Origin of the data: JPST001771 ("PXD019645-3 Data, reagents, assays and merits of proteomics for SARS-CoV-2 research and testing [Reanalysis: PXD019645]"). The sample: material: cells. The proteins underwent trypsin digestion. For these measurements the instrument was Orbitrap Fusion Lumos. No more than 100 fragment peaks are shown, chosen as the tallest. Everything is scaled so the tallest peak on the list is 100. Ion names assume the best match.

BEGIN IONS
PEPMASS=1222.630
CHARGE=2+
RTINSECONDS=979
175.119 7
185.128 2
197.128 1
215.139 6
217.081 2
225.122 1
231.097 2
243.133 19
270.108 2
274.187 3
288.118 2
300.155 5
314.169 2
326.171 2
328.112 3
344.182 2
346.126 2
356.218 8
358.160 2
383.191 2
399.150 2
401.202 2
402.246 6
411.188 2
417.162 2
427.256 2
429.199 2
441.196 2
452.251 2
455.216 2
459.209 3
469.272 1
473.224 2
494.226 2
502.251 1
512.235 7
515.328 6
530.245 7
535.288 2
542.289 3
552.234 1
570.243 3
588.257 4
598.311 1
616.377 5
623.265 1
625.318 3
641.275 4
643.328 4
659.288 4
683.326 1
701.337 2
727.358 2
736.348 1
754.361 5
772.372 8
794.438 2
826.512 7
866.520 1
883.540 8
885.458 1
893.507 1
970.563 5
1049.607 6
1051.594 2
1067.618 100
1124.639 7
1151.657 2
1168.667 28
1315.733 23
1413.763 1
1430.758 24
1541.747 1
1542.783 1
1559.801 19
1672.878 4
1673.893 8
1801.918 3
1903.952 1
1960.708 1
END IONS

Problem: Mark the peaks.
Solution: 1067.618: y10, 1168.667: y11, 1430.758: y13, 1315.733: y12, 243.133: b2, 1559.801: y14, 356.218: b3, 883.540: y8, 1673.893: y15 isotope, 772.372: b7, 826.512: y7, 175.119: y1, 215.139: a2, 402.246: y3, 515.328: y4, 1049.607: y10-H2O, 970.563: y9, 616.377: y5, 754.361: b7-H2O, 300.155: int(LAD), 643.328: b6, 1672.878: y15, 274.187: y2, 328.112: int(DTE-H2O), 1801.918: y16, 459.209: int(DTEL), 625.318: b6-H2O, 344.182: int(TEL), 346.126: int(DTE), 231.097: int(TE), 417.162: int(ADTE), 429.199: int(ELAD), 288.118: int(ADT), 217.081: int(DT), 326.171: int(TEL-H2O), 358.160: int(LED), 427.256: b4, 270.108: int(ADT-H2O), 314.169: int(ELA), 473.224: int(TELE), 401.202: int(LADT), 452.251: int(PSGPL), 185.128: int(LA), 885.458: b8, 1542.783: y14-NH3, 225.122: b2-H2O

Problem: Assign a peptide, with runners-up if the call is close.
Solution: LELADTELEDFTPSGPLTLQVR [0.99]